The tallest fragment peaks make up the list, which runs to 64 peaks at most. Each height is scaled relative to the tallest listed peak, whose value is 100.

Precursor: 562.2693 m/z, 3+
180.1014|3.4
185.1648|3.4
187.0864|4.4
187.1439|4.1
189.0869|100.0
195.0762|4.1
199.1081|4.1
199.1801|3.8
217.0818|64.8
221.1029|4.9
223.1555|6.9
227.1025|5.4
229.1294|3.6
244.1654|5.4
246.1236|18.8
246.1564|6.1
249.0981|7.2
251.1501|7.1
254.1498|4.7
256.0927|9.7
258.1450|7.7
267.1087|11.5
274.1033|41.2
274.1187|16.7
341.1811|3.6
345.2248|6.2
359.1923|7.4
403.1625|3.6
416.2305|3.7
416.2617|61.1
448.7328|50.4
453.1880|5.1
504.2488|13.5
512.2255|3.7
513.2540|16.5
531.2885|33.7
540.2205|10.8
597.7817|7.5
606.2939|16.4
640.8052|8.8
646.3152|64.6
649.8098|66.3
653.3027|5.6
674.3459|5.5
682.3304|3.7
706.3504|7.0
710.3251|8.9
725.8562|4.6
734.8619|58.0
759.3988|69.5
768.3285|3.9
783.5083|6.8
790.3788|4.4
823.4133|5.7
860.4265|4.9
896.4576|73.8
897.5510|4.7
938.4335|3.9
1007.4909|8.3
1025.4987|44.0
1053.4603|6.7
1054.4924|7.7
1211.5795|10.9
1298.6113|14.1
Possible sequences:
1. SEGISWEHIDDGLAR [high, 99%]
Modified residues: none
Theoretical neutral mass: 1683.7853 Da
Error: +0.5 ppm
Cleavages seen: 11 of 14
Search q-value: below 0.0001
Protein: Dihydrofolate synthase/folylpolyglutamate synthase (folC, Q8KFQ9)
Measured neutral mass: 1683.786 Da
Residues whose order the peaks leave open: S1-E2, G12-L13, A14-R15
Assigned peaks: 189.0869 a_2, 217.0818 b_2, 223.1555 internal-HI-CO, 229.1294 y_2-NH3, 246.1236 internal-SW-CO, 246.1564 y_2, 249.0981 internal-EH-H2O, 251.1501 internal-HI, 256.0927 b_3-H2O, 258.1450 internal-GIS, 267.1087 internal-EH, 274.1033 b_3, 274.1187 internal-SW, 403.1625 internal-SWE, 416.2617 y_4, 448.7328 y_8²⁺, 453.1880 internal-WEH, 504.2488 y_9-H2O²⁺, 513.2540 y_9²⁺, 531.2885 y_5, 540.2205 internal-SWEH, 597.7817 y_10-NH3²⁺, 606.2939 y_10²⁺, 640.8052 y_11-H2O²⁺, 646.3152 y_6, 649.8098 y_11²⁺, 706.3504 y_12²⁺, 725.8562 y_13-H2O²⁺, 734.8619 y_13²⁺, 759.3988 y_7, 790.3788 y_14-H2O²⁺, 896.4576 y_8, 1007.4909 y_9-H2O, 1025.4987 y_9, 1211.5795 y_10, 1298.6113 y_11

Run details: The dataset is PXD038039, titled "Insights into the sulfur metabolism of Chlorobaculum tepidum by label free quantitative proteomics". The sample under study is from Chlorobaculum tepidum TLS. Digestion: trypsin. Peptides were fragmented with HCD.